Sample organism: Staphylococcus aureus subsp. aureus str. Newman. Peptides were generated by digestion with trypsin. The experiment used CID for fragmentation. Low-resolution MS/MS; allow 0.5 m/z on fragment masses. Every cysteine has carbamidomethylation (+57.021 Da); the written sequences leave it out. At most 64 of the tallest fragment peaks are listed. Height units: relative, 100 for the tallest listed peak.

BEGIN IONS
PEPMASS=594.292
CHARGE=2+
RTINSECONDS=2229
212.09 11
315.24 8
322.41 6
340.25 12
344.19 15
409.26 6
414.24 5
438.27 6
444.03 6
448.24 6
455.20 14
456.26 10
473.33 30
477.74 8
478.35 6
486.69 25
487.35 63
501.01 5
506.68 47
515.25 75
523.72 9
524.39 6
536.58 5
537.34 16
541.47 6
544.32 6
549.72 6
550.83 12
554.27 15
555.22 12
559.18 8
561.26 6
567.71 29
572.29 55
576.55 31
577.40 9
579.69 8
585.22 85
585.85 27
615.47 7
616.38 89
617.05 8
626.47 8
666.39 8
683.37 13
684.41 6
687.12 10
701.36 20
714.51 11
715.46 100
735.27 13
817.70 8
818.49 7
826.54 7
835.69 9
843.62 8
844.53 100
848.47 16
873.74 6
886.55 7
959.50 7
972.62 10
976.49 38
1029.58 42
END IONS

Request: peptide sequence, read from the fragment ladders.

Precursor neutral mass is 1186.569 Da (m/z 594.292, charge state 2+).

Take water plus a proton (19.018) as the start and read the y series from the C-terminus:
y? 212.09: +193.07 = an unread stretch
y? 340.25: +128.16 = K/Q
y? 487.35: +147.10 = F
y? 616.38: +129.03 = E
y? 715.46: +99.08 = V
y? 844.53: +129.07 = E
y? 972.62: +128.09 = K/Q
y? 1029.58: +56.96 = G
The last y ion falls 158.00 short of MH+, which corresponds to maybe A + S, or G + T; order not shown

Stepping through the b ions from the N-terminus, beginning from a proton (1.007):
b? 344.19: +343.18 = an unread stretch
b? 473.33: +129.14 = E
b? 572.29: +98.96 = V
b? 701.36: +129.07 = E
b? 848.47: +147.11 = F
b? 976.49: +128.02 = K/Q
MH+ less water exceeds the last b ion by 193.08, corresponding to an unread stretch

Result: [158.00]G(K/Q)EVEF(K/Q)[193.07], incomplete where a mass is shown.

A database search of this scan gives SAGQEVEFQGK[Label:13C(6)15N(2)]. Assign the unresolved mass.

SA accounts for the 158.00 gap (calc. 158.069).
GK[Label:13C(6)15N(2)] accounts for the 193.07 gap (calc. 193.131).
Total: 1186.571 Da calculated, 1186.569 Da from the precursor.

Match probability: 99%
Annotation:
| m/z | ion |
|---|---|
| 212.09 | y2 |
| 340.25 | y3 |
| 487.35 | y4 |
| 616.38 | y5 |
| 715.46 | y6 |
| 844.53 | y7 |
| 972.62 | y8 |
| 1029.58 | y9 |
| 515.25 | y9(2+) |
| 550.83 | y10(2+) |
| 344.19 | b4 |
| 473.33 | b5 |
| 572.29 | b6 |
| 701.36 | b7 |
| 848.47 | b8 |
| 976.49 | b9 |
| 826.54 | y7-H2O |
| 455.20 | b5-H2O |
| 554.27 | b6-H2O |
| 683.37 | b7-H2O |
| 959.50 | b9-NH3 |
| 544.32 | a6 |
| 585.22 | parent-H2O(2+) |